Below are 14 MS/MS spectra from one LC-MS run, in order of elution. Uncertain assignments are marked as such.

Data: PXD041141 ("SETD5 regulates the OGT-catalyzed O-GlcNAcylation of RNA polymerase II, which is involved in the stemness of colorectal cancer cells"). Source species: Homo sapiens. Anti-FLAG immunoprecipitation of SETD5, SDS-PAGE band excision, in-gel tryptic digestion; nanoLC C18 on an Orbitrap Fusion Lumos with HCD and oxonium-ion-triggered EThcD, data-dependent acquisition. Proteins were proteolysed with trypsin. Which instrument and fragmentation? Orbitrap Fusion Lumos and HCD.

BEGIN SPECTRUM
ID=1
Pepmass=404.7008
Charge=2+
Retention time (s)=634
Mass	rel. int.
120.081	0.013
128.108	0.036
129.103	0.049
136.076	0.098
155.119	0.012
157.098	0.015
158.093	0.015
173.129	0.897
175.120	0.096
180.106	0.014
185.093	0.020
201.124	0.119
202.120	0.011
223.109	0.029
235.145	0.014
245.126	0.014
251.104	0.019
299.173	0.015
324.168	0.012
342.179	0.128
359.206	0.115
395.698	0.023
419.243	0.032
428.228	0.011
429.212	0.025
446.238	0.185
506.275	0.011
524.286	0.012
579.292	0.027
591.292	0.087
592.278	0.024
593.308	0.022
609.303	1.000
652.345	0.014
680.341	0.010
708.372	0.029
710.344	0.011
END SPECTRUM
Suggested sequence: QSSSPFR [0.90]
Precursor mass error: -0.6 ppm; Species: Homo sapiens
Peak annotations:
y1 175.120
y3 419.243
parent-18^2 395.698
y5 593.308
y1-17 158.093
y4-17^2 245.126
immonium F 120.081
y4 506.275
y6 680.341

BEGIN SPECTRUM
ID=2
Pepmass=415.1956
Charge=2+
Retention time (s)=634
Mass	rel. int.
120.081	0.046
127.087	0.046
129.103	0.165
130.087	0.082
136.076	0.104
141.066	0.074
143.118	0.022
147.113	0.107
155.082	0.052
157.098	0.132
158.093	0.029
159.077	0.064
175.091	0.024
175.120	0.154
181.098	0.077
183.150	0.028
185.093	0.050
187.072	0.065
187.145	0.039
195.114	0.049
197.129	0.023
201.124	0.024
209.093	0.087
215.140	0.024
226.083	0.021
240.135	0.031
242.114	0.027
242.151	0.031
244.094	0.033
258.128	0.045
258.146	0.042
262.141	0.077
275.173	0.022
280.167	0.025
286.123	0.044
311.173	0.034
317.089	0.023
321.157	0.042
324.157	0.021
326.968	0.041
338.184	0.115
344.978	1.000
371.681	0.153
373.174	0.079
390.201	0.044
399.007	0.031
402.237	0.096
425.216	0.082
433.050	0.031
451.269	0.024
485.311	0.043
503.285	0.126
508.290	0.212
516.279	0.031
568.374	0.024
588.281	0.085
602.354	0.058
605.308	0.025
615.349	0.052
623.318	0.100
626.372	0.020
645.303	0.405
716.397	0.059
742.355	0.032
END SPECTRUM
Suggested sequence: SPGYSYR [0.99]
Precursor mass error: +0.0 ppm; Species: Homo sapiens
Peak annotations:
y5 645.303
y1 175.120
y6^2 371.681
a2 157.098
y2 338.184
immonium Y 136.076
y4 588.281
y3 425.216
b2 185.093
y2-17 321.157
y6 742.355
y1-17 158.093
b3 242.114

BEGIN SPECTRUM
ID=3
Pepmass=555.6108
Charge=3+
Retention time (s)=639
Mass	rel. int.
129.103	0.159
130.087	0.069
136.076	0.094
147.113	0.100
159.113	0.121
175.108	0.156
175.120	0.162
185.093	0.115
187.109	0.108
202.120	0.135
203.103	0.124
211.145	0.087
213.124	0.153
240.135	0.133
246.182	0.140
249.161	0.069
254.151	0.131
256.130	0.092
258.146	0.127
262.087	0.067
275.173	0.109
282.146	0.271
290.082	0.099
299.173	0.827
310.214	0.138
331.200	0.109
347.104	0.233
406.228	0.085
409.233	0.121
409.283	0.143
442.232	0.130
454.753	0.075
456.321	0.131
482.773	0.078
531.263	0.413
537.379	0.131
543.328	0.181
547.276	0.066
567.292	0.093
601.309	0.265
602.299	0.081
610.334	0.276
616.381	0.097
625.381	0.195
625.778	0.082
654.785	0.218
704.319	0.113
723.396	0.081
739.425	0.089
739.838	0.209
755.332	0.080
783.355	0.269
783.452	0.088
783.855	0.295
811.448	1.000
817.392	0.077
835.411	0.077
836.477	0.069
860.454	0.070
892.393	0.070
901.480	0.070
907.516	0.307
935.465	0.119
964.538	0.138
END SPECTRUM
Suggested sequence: C(cam)EGVPSAPQNPPQRK [0.90]
Precursor mass error: +0.3 ppm; Species: Homo sapiens
Peak annotations:
y11^2 610.334
b3 347.104
y5 625.381
y1-18 129.103
y8 964.538
y1 147.113
b2 290.082
y6 739.425
y8^2 482.773
y1-17 130.087
a2 262.087

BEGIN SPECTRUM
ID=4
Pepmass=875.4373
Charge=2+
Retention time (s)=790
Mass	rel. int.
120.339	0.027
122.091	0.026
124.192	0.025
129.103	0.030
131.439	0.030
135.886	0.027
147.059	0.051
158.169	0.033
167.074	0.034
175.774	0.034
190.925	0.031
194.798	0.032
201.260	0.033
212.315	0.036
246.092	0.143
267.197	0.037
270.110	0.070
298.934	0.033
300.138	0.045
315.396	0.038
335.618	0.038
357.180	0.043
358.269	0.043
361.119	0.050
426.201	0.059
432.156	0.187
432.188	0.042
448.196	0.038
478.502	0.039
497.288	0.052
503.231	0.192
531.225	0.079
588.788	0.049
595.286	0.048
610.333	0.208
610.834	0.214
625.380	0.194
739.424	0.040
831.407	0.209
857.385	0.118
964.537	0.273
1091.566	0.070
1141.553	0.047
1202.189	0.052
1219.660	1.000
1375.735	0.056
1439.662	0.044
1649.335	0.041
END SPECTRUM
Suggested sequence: AC(pam)EGVPSAPQNPPQRK [0.40]
Peak annotations:
y11 1219.660
y8 964.537
y11^2 13C 610.834
y15-17^2 831.407
y11^2 610.333
y5 625.380
a5 503.231
b4 432.156
b2 246.092
b5 531.225
int(C(pam)EG) 361.119
int(PSAPQN) 595.286
y6 739.424
y1-18 129.103

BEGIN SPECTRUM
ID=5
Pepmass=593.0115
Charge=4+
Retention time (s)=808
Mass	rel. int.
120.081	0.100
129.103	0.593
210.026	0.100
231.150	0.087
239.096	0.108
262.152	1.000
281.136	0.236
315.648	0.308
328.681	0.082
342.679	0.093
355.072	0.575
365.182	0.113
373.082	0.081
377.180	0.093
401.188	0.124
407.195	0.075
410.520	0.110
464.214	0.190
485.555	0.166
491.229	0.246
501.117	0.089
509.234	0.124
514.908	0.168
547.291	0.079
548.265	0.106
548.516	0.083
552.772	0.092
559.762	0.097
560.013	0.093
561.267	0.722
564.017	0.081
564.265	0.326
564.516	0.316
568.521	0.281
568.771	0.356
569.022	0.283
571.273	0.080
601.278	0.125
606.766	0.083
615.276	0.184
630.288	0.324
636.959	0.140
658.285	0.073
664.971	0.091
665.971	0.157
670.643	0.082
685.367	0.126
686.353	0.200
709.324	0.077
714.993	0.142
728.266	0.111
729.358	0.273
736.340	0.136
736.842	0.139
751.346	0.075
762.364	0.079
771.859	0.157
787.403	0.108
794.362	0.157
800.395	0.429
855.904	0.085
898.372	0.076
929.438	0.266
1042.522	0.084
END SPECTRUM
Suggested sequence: KFSPSHSSM(ox)SHLEAVS(ph)PSDSR [0.90]; alternatively KFSPSHSSMSH(ox)LEAVS(ph)PSDSR [0.10]
Precursor mass error: +0.6 ppm; Species: Homo sapiens
Peak annotations for the first candidate:
y2 262.152
y5 561.267
y8-98 800.395
parent-98^4 13C 568.771
y6-98 630.288
y6-98^2 315.648
parent-98^4 13C2 569.022
parent-98^4 568.521
y7-98 729.358
y9-98 929.438
b13^3 491.229
y5^2 281.136
y4 464.214
b11^2 615.276
b14^3 514.908
b14^2 771.859
y15-98^2 794.362
b13^2 13C 736.842
b13^2 736.340
y7-98^2 365.182
y6 728.266
b11^3 410.520
immonium F 120.081
b6^2 342.679
y3 377.180
b16-98^2 855.904
y10-98 1042.522
b11-17^2 606.766
b5 547.291
y8 898.372

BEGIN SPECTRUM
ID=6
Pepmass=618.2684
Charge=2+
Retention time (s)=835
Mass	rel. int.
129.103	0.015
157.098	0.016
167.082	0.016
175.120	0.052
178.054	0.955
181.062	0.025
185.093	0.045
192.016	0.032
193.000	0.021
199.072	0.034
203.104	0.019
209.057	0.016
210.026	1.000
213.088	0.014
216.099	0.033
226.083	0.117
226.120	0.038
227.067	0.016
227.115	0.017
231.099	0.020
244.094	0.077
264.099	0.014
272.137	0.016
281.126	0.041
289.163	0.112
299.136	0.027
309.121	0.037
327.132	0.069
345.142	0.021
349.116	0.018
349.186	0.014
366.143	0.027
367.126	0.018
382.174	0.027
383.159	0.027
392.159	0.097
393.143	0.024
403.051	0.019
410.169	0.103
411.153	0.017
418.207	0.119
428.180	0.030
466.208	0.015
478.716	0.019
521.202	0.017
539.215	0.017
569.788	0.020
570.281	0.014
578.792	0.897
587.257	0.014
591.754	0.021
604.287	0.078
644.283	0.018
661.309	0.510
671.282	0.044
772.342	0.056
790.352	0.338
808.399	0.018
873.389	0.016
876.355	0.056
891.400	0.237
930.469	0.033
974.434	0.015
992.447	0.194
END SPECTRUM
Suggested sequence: ENTTEGWENR [0.99]
Precursor mass error: +0.6 ppm; Species: Homo sapiens
Peak annotations:
y5 661.309
y6 790.352
y7 891.400
y8 992.447
y3 418.207
b2-18 226.083
y2 289.163
y4 604.287
b2 244.094
b3-18 327.132
y6-18 772.342
y1 175.120
a2 216.099
b4-18 428.180
b3 345.142
y5-17 644.283
y2-17 272.137
y7-18 873.389
b2-17 227.067
y8-18 974.434
y4-17 587.257

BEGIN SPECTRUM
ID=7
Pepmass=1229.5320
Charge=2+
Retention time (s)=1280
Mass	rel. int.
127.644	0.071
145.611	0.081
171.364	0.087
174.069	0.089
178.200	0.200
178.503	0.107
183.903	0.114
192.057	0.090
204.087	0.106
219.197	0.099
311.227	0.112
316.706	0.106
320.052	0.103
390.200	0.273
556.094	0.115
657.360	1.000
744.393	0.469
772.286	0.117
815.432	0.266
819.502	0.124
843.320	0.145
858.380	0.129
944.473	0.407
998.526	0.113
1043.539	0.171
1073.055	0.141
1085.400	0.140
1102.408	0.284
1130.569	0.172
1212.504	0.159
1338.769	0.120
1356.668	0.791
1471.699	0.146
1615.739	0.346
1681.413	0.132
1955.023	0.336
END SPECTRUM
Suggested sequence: TSYSDM(ox)AAGSDPESVEASPAVNEK [0.90]
Precursor mass error: +0.2 ppm; Species: Homo sapiens
Peak annotations:
y6 657.360
y13 1356.668
y7 744.393
y9 944.473
y16 1615.739
b11 1102.408
y3 390.200
y8 815.432
y11 1130.569
y10 1043.539
y14 1471.699
b8 843.320
b7 772.286

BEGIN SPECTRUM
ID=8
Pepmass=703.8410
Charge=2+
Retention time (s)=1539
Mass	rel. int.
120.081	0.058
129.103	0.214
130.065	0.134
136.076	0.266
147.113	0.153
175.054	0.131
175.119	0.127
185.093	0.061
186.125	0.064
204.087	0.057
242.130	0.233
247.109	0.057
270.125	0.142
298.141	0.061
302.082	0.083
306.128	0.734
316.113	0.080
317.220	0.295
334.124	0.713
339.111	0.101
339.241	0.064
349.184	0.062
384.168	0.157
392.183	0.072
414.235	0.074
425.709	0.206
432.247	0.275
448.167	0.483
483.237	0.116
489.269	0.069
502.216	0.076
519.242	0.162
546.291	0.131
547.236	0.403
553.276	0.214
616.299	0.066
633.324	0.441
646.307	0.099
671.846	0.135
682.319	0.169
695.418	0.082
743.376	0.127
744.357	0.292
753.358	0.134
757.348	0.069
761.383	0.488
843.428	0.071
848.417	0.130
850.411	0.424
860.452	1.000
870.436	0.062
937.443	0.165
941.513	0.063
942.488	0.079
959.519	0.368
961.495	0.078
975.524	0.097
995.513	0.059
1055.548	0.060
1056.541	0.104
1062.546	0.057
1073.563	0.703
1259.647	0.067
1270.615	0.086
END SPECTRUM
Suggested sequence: M(ox)WNVVQSNN(deam)GIK [0.90]; alternatively MW(ox)NVVQSNN(deam)GIK [0.10]
Precursor mass error: +1.0 ppm; Species: Homo sapiens
Peak annotations for the first candidate:
y8 860.452
a2 306.128
b2 334.124
y10 1073.563
y7 761.383
b3 448.167
y6 633.324
b4 547.236
y9 959.519
y3 317.220
y7-17 744.357
y4 432.247
y1-18 129.103
a4 519.242
b3-64 384.168
y1 147.113
b2-64 270.125
parent-64^2 671.846
y5 546.291
y7-18 743.376
b4-64 483.237
y10-17 1056.541
b5 646.307
b2-18 316.113
y9-17 942.488
y4-18 414.235
y8-17 843.428
y11 1259.647
y6-17 616.299
y9-18 941.513
y10-18 1055.548

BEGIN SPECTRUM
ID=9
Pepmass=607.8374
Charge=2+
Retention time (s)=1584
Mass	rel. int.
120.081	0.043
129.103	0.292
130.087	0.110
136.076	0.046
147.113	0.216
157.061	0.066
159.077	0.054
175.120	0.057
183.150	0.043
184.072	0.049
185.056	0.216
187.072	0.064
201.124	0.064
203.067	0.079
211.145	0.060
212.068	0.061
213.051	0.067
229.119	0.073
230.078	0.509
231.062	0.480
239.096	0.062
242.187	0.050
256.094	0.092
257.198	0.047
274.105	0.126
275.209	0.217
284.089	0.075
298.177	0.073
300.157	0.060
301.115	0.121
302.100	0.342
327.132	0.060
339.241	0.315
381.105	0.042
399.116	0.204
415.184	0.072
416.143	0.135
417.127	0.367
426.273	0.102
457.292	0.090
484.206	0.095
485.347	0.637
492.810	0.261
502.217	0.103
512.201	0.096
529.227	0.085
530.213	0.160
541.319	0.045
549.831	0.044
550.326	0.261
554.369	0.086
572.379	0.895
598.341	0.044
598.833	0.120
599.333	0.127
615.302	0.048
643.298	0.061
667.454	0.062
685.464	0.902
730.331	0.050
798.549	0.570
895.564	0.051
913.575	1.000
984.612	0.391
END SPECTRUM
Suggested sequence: DN(deam)ADLLSPLKK [0.98]
Precursor mass error: +4.0 ppm; Species: Homo sapiens
Peak annotations:
y8 913.575
y6 685.464
y5 572.379
y4 485.347
y7 798.549
b2 231.062
y9 984.612
b4 417.127
b3 302.100
int(PLK) 339.241
y1-18 129.103
y9^2 492.810
y10^2 550.326
y2 275.209
y1 147.113
b4-18 399.116
b5 530.213
parent-18^2 13C 599.333
a3 274.105
parent-18^2 598.833
y1-17 130.087
a5 502.217
int(SPLK) 426.273
b5-18 512.201
y8^2 457.292
y5-18 554.369
a2 203.067
b3-18 284.089
int(LSP) 298.177
int(DL) 229.119
int(N(deam)ADL) 415.184
b2-18 213.051
int(LS) 201.124
int(N(deam)A) 187.072
y6-18 667.454
b6 643.298
int(PL) 211.145
int(ADL) 300.157
int(N(deam)A-28) 159.077
y8-18 895.564
int(LK) 242.187
b7 730.331
a6 615.302
y2-18 257.198
y10-18^2 541.319
int(PL-28) 183.150

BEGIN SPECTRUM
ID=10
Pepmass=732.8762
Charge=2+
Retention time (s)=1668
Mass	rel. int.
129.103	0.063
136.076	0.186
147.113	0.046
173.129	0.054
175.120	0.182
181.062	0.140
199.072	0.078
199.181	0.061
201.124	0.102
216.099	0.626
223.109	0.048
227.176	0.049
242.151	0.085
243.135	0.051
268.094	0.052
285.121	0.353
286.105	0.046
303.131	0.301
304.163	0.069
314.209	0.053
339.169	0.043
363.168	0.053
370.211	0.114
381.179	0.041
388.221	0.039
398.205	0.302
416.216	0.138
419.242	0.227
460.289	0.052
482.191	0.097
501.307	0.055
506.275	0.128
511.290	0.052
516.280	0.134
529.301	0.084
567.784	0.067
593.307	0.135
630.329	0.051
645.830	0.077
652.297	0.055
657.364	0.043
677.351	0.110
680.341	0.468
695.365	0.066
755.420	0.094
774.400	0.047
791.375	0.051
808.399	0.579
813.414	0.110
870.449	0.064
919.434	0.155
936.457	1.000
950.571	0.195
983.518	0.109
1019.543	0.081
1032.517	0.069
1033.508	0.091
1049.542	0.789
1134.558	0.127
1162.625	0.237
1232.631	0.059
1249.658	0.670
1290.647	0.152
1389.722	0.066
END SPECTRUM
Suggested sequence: SQSLLQQSSSPFR [0.99]
Precursor mass error: +0.7 ppm; Species: Homo sapiens
Peak annotations:
y8 936.457
y9 1049.542
y11 1249.658
b2 216.099
y7 808.399
y6 680.341
b3-18 285.121
b4-18 398.205
b3 303.131
y10 1162.625
y3 419.242
y1 175.120
y8-17 919.434
b12 1290.647
b4 416.216
y5 593.307
y4 506.275
int(LQQ) 370.211
int(SL) 201.124
int(LQ) 242.151
b5 529.301
b2-17 199.072
y9-17 1032.517
int(LL-28) 199.181
y11-17 1232.631
a5 501.307
int(SL-28) 173.129
int(SLL) 314.209
b5-18 511.290
y7-17 791.375
int(LL) 227.176
b3-17 286.105
b6 657.364
a4 388.221

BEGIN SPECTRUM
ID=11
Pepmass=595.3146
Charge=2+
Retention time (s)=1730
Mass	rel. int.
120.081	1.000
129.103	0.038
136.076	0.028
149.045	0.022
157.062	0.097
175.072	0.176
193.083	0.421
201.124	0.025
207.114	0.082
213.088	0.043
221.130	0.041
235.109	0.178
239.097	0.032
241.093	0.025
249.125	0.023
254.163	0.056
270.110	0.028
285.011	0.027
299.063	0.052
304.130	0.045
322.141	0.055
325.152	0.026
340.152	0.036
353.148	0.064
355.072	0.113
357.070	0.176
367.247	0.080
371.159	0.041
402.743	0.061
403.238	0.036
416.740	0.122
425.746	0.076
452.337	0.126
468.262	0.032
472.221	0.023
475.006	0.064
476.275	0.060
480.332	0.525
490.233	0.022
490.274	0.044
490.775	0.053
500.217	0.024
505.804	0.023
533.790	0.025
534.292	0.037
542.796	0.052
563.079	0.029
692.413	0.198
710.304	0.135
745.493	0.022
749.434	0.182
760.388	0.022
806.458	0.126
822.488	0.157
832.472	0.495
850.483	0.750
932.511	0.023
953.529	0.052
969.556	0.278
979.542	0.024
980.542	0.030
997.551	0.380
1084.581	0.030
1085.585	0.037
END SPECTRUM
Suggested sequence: RPLLPDGTFSS [0.99]
Precursor mass error: +0.6 ppm; Species: Homo sapiens
Peak annotations:
immonium F 120.081
b8 850.483
b4 480.332
b8-18 832.472
y2 193.083
b9 997.551
a9 969.556
b6 692.413
b7 749.434
int(FS) 235.109
y2-18 175.072
a8 822.488
y7 710.304
a4 452.337
b8-18^2 416.740
int(FS-28) 207.114
b3 367.247
b8^2 425.746
b2 254.163
y3-18 322.141
b9-18^2 13C 490.775
b10^2 542.796
b9-18^2 490.274
int(PD) 213.088
int(TF-28) 221.130
int(PDGT) 371.159
b10 13C 1085.585
y3 340.152
b10 1084.581
b9-18 13C 980.542
int(PDG) 270.110
b10-18^2 533.790
b9-18 979.542
int(TF) 249.125

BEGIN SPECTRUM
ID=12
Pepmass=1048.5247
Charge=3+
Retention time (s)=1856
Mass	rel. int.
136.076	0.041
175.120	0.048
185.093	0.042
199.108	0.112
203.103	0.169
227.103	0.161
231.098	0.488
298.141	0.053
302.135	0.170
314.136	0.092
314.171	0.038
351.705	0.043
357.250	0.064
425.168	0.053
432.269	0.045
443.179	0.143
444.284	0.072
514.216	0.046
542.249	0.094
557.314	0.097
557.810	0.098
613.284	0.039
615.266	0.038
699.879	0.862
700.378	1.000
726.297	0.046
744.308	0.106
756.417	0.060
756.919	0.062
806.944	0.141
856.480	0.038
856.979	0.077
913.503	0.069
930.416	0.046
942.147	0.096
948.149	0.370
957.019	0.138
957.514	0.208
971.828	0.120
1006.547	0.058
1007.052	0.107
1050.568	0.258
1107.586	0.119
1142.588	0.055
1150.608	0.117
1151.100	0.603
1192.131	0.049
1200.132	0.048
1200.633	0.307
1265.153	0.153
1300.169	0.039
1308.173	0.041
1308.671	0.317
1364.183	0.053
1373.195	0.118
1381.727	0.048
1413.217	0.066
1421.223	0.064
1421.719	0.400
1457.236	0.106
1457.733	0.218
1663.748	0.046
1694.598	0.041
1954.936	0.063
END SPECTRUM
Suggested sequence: TEAPESEVSN(deam)SVSNVTIPSTPQSVGVNTRR [0.35]; alternatively TEAPESEVSNSVSN(deam)VTIPSTPQSVGVNTRR [0.30]
Peak annotations for the first candidate:
y13^2 13C 700.378
y13^2 699.879
y22^2 1151.100
b2 231.098
y27^2 1421.719
y27^3 948.149
y25^2 1308.671
y23^2 1200.633
y28^2 13C 1457.733
y18^2 13C 957.514
b3 302.135
a2 203.103
int(PE) 227.103
y24^2 1265.153
int(PESE) 443.179
y15^2 806.944
y18^2 957.019
y28^3 971.828
y21^2 1107.586
y26^2 1373.195
int(TP) 199.108
y19^2 13C 1007.052
b7 744.308
y28^2 1457.236
y10^2 557.314
int(PESEV) 542.249
int(PES) 314.136
y16^2 13C 856.979
y17^2 913.503
y27-17^2 1413.217
y14^2 13C 756.919
y14^2 756.417
y19^2 1006.547
y22-17^2 1142.588
y26-18^2 1364.183
int(EAP) 298.141
y13-17 1381.727
y1 175.120
b9 930.416
b7-18 726.297
y3 432.269
y6^2 351.705
int(PS) 185.093
y25-17^2 1300.169
y16^2 856.480
b6 615.266

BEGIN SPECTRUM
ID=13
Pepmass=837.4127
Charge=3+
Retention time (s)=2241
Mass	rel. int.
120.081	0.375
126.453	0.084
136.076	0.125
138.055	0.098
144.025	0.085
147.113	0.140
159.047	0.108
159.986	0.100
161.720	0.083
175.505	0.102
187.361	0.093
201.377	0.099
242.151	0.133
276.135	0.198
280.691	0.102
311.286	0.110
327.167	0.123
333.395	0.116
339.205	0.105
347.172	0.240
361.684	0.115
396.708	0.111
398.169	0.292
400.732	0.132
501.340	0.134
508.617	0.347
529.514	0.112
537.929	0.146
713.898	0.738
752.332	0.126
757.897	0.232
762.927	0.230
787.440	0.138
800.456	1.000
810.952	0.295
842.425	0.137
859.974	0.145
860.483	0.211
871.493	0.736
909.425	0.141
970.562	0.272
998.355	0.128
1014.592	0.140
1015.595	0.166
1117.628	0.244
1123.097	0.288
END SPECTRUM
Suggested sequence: FQALSM(ox)QSSPN(deam)GQFVAPSDIQLK [0.85]
Precursor mass error: +0.2 ppm; Species: Homo sapiens
Peak annotations:
y7 800.456
y8 871.493
immonium F 120.081
int(PN(deam)GQ) 398.169
y9 970.562
y10 1117.628
b3 347.172
y14^2 757.897
b2 276.135
b8 909.425
y1 147.113
y4 501.340
int(IQ) 242.151
y7^2 400.732

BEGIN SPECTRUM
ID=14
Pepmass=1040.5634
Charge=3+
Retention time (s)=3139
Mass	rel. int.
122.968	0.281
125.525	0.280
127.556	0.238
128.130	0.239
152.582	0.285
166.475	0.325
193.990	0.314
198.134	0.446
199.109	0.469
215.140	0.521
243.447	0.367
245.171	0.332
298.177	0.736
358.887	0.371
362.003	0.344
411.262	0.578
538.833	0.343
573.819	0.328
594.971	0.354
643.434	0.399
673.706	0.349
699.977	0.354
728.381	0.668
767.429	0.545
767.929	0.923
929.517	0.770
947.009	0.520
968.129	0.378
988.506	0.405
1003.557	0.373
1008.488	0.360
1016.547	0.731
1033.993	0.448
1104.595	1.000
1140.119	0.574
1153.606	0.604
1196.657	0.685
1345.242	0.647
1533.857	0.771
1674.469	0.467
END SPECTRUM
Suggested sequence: ITTDPTVLATTLN(deam)MLPGLIHSPLIC(cam)TTPK [0.85]
Precursor mass error: +0.8 ppm; Species: Homo sapiens
Peak annotations:
y20^2 1104.595
y14^2 13C 767.929
y14 1533.857
y8 929.517
b3-18 298.177
y9 1016.547
y22^2 1196.657
b7 728.381
y25^2 1345.242
y10 1153.606
int(PTVL) 411.262
y21^2 1140.119
y14^2 767.429
b2 215.140
y17^2 947.009
int(PT) 199.109
y18^2 1003.557